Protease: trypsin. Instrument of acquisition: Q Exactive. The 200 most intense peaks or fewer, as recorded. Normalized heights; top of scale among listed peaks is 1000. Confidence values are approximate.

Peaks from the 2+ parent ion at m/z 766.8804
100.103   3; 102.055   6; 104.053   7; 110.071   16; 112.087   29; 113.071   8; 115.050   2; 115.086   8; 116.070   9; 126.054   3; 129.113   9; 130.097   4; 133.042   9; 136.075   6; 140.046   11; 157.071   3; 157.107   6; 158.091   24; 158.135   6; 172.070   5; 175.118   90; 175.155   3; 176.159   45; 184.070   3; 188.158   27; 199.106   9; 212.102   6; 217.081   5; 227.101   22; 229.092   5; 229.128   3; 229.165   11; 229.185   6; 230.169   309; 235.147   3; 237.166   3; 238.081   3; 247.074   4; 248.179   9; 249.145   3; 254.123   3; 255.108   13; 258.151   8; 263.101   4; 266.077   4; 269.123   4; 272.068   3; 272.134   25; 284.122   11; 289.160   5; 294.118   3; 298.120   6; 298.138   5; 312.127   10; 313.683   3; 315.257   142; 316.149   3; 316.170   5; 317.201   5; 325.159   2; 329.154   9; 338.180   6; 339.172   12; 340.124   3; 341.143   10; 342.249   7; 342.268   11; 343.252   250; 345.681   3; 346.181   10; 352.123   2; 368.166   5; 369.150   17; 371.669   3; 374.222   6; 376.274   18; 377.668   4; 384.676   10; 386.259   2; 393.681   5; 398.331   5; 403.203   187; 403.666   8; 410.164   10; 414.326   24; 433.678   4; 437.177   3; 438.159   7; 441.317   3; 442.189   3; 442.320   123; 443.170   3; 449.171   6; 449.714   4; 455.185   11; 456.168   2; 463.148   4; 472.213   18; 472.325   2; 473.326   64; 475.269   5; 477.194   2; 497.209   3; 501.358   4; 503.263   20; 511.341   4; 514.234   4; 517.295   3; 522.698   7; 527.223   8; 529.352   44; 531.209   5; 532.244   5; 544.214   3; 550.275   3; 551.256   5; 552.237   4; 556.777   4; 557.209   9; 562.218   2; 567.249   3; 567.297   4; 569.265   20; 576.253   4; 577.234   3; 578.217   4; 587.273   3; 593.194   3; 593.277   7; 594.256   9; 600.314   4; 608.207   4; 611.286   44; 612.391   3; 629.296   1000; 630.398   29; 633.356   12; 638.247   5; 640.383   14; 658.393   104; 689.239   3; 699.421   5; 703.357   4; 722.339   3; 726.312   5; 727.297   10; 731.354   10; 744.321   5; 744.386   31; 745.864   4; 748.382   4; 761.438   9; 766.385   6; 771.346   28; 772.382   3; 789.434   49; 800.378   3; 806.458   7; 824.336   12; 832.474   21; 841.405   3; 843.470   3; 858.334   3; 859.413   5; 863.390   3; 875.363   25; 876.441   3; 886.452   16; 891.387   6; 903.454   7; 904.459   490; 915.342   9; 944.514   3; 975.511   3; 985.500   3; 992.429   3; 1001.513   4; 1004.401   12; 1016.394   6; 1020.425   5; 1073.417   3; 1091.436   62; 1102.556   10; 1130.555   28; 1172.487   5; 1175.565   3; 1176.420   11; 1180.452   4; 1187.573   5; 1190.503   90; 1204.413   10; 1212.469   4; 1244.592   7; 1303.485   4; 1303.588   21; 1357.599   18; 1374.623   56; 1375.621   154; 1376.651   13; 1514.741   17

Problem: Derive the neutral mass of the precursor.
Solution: 1531.746 Da [(m/z − 1.00728) × 2].

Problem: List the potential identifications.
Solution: [+229.1629]-IVSEMDPEGGNR
Posterior probability: 99%

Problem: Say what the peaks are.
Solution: 629.296: y6 | 904.459: b6 | 230.169: whole tag | 343.252: b1 | 403.203: y4 | 315.257: a1 | 442.320: b2 | 658.393: b4 | 175.118: y1 | 1190.503: y11 | 1091.436: y10 | 789.434: b5 | 529.352: b3 | 611.286: y6-H2O | 630.398: a4 | 112.087: imm R-NH3 | 1130.555: b8 | 875.363: y8 | 272.134: y2-NH3 | 158.091: y1-NH3 | 414.326: a2 | 227.101: internal PE | 886.452: b6-H2O | 640.383: b4-H2O | 1004.401: y9 | 284.122: internal PEG | 455.185: internal PEGGN | 346.181: y3 | 341.143: internal PEGG | 727.297: y7-NH3 | 1102.556: a8 | 199.106: internal PE-CO | 129.113: imm R | 761.438: a5 | 329.154: y3-NH3 | 1244.592: b10 | 104.053: imm M | 157.107: y1-H2O | 102.055: imm E | 289.160: y2 | 298.138: internal VSE-H2O | 1187.573: b9 | 217.081: internal SE | 744.321: y7 | 532.244: y5 | 229.092: internal GGN | 726.312: y7-H2O | 1172.487: y11-H2O | 172.070: internal GN | 463.148: internal SEMD | 501.358: a3 | 511.341: b3-H2O | 1001.513: b7 | 514.234: y5-H2O | 247.074: internal MD | 316.149: internal VSE | 1073.417: y10-H2O | 858.334: y8-NH3 | 115.050: internal GG

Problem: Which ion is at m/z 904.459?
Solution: The peak at m/z 904.459 is b6: the first 6 residues (IVSEMD), charge 1+.

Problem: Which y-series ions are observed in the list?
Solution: y1, y2, y3, y4, y5, y6, y7, y8, y9, y10 and y11.